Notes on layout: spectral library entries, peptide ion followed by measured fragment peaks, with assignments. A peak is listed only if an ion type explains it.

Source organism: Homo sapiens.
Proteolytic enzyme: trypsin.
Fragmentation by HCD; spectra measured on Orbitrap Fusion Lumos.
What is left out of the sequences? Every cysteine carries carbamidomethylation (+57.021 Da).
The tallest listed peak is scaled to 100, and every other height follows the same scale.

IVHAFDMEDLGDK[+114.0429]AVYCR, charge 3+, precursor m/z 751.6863
  175.12 <18> y1
  185.16 <16> a2
  209.10 <17> internal-HA
  335.15 <21> y2
  350.22 <46> b3
  415.19 <12> internal-GDK[+114.0429]
  421.26 <16> b4
  455.73 <17> y6++
  498.21 <81> y3
  529.73 <9> b9++
  541.76 <16> y8++
  568.33 <10> b5
  597.28 <65> y4
  668.32 <100> y5
  680.97 <16> y16+++
  681.31 <36> y16+++ isotope
  814.40 <11> b7
  910.45 <37> y6
  943.44 <15> b8
  1007.48 <12> y7-H2O
  1020.95 <16> y16++
  1025.48 <26> y7
  1058.46 <68> b9
  1082.50 <96> y8
  1171.53 <15> b10
  1195.58 <16> y9
  1310.62 <19> y10
  1343.58 <13> b12
  1439.64 <12> y11
Assignment confidence: 0.99